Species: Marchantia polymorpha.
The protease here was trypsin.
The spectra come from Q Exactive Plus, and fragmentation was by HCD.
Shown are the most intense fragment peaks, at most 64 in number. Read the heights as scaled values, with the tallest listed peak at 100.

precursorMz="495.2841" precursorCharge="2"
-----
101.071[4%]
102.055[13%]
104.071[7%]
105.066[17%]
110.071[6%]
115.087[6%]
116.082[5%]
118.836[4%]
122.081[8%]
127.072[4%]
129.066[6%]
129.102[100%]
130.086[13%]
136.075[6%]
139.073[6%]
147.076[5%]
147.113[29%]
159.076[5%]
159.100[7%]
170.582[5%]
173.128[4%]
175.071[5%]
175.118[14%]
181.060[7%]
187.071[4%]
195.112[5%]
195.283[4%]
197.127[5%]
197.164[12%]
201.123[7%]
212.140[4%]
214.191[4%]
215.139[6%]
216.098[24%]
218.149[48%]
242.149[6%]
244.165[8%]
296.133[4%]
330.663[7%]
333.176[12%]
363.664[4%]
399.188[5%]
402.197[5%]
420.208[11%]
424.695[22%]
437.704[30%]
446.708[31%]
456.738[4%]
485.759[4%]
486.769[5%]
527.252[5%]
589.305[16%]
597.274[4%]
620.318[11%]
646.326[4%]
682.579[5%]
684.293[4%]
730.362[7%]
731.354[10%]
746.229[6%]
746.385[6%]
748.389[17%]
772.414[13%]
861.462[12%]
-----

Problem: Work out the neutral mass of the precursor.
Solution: Evaluating 2 × (m/z − 1.00728) gives 988.554 Da.

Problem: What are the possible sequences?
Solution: KIQSLSN(+0.98)AK
ID confidence: high

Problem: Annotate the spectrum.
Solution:
129.10 y(1)-H2O
218.15 y(2)
147.11 y(1)
748.39 y(7)
130.09 y(1)-NH3
772.41 b(7)
861.46 y(8)
333.18 y(3)
420.21 y(4)
620.32 y(6)
731.35 y(7)-NH3
201.12 y(2)-NH3
730.36 y(7)-H2O
486.77 precursor-NH3²⁺
402.20 y(4)-H2O
101.07 immonium Q
214.19 a(2)